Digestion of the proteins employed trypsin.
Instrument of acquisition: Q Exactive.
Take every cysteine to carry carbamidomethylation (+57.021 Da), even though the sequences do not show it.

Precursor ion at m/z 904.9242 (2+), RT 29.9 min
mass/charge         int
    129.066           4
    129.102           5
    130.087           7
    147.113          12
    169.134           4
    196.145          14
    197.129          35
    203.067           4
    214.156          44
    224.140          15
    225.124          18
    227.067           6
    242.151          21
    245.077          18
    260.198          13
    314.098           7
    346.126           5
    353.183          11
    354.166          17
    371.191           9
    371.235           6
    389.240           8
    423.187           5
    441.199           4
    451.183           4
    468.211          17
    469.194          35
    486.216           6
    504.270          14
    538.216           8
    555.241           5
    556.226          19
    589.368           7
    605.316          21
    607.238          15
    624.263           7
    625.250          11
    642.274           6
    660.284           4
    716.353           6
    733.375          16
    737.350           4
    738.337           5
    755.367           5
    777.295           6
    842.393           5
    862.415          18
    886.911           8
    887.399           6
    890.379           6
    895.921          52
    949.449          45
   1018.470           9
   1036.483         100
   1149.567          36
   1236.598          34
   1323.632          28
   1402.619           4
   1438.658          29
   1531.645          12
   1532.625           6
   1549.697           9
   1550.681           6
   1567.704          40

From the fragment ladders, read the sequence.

The precursor at m/z 904.9242 with charge 2+ has a neutral mass of 1807.834 Da.

y series, C-terminal residue first, counted from water plus a proton (19.018):
y1 147.113: +128.095 = K
y2 260.198: +113.085 = L/I
y3 389.240: +129.042 = E
y4 504.270: +115.030 = D
y5 605.316: +101.046 = T
y6 733.375: +128.059 = Q
y7 862.415: +129.040 = E
y8 949.449: +87.034 = S
y9 1036.483: +87.034 = S
y10 1149.567: +113.084 = L/I
y11 1236.598: +87.031 = S
y12 1323.632: +87.034 = S
y13 1438.658: +115.026 = D
y14 1567.704: +129.046 = E
Final y -> MH+: 241.14 = tentatively L/I + Q, order unknown

The b ladder begins at 1.007 (a proton) and is read from the N-terminus:
b2 242.151: +241.144 = tentatively L/I + Q, order unknown
b3 371.191: +129.040 = E
b4 486.216: +115.025 = D
b6 660.284: +174.068 = a mass that would fit S + S

Combined: <241.144>EDSSLSSEQTDELK. These steps give only the mass of each gap. L = Leu or Ile.

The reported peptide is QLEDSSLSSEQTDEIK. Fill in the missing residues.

241.144 = QL (calculated 241.143)
Total: 1807.832 Da calculated, 1807.834 Da from the precursor.

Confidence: very strong, 99%
Labelled peaks: 1036.483 y9; 895.921 parent-18^2; 949.449 y8; 214.156 a2; 1567.704 y14; 1149.567 y10; 469.194 b4-17; 1236.598 y11; 1438.658 y13; 1323.632 y12; 605.316 y5; 242.151 b2; 556.226 b5-17; 245.077 int. ED; 225.124 b2-17; 862.415 y7; 468.211 b4-18; 354.166 b3-17; 733.375 y6; 224.140 b2-18; 504.270 y4; 260.198 y2; 1531.645 b14-18; 147.113 y1; 353.183 b3-18; 371.191 b3; 1018.470 y9-18; 1549.697 y14-18; 389.240 y3; 130.087 y1-17; 227.067 int. ED-18; 642.274 b6-18; 716.353 y6-17; 486.216 b4; 1550.681 y14-17; 1532.625 b14-17; 555.241 b5-18; 129.102 y1-18; 842.393 b8-18; 346.126 int. TDE; 660.284 b6; 203.067 int. DS